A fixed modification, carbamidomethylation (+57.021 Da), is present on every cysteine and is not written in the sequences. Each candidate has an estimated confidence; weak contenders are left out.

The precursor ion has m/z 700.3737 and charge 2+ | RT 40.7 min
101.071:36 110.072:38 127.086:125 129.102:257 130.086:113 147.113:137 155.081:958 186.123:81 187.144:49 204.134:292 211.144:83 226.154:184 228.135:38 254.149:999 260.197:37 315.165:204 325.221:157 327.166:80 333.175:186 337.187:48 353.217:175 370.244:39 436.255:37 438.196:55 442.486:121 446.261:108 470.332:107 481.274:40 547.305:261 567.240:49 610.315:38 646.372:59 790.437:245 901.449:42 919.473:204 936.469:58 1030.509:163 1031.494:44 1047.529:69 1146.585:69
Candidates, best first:
1) PGVVQEGSVTIEGK (almost certain)
Mods: none | Precursor mass error: -1.9 ppm | Precursor neutral mass: 1398.733 Da
Identified fragments: 147.113: y1 +K, 204.134: y2 +G, 333.175: y3 +E, 446.261: y4 +I, 547.305: y5 +T, 646.372: y6 +V, 790.437: y8 +GS, 919.473: y9 +E, 1047.529: y10 +Q, 1146.585: y11 +V, 155.081: b2 +PG, 254.149: b3 +V, 353.217: b4 +V, 481.274: b5 +Q, 610.315: b6 +E, 129.102: y1-H2O, 130.086: y1-NH3, 186.123: y2-H2O, 315.165: y3-H2O, 901.449: y9-H2O, 1030.509: y10-NH3, 936.469: b10-H2O, 127.086: a2, 226.154: a3, 325.221: a4, 228.135: internal VQ, 101.071: Imm-Q

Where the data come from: Recorded for this sample: material: cell pellet. The protease used was trypsin. For these measurements the instrument was Q Exactive.